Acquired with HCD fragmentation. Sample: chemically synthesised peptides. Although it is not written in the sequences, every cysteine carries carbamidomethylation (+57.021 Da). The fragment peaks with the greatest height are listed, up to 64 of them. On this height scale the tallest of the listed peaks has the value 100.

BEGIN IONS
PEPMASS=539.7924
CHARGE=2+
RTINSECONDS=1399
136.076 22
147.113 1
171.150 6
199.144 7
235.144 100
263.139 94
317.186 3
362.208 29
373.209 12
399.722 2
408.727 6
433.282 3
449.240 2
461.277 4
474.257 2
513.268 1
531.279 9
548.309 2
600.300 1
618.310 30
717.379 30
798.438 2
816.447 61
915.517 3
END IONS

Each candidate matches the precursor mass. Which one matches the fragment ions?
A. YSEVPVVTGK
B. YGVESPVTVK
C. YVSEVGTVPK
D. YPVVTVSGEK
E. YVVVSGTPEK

E, YVVVSGTPEK. b and y ions that find a matching peak: 2 for A, 2 for B, 5 for C, 2 for D and 13 for E.

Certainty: very strong, 99%
Matched peaks:
imm. Y: 136.076
y1: 147.113
int(VV-CO): 171.150
int(VV): 199.144
a2: 235.144
b2: 263.139
b3: 362.208
y3: 373.209
y8-H2O(2+): 399.722
y8(2+): 408.727
a4: 433.282
b4: 461.277
y4: 474.257
y5-H2O: 513.268
y5: 531.279
b5: 548.309
y6-H2O: 600.300
y6: 618.310
y7: 717.379
y8-H2O: 798.438
y8: 816.447
y9: 915.517